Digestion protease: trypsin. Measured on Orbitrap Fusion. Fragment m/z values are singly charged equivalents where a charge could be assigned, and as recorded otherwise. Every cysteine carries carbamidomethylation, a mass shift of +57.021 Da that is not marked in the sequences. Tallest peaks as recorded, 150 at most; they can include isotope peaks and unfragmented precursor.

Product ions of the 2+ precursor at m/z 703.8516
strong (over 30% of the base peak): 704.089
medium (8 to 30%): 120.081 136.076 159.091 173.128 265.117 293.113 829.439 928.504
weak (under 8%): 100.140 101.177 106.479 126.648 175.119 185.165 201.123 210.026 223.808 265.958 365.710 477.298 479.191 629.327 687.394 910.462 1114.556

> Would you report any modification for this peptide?
No, nothing to report.

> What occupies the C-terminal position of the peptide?
Arginine, symbol R.

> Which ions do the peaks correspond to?
y1 +R at 175.119; y5 at 629.327; y7 +SL at 829.439; y8 +V at 928.504; b2 +YE at 293.113; b3 +W at 479.191; a2 at 265.117; internal-SL-CO at 173.128; internal-SL at 201.123; imm Y at 136.076; imm W at 159.091

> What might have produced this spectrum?
YEWVSLPELDR, probability 0.99

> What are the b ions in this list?
b2 and b3.

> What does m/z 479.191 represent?
For m/z 479.191, the assignment is b3: the first 3 residues (YEW), charge 1+.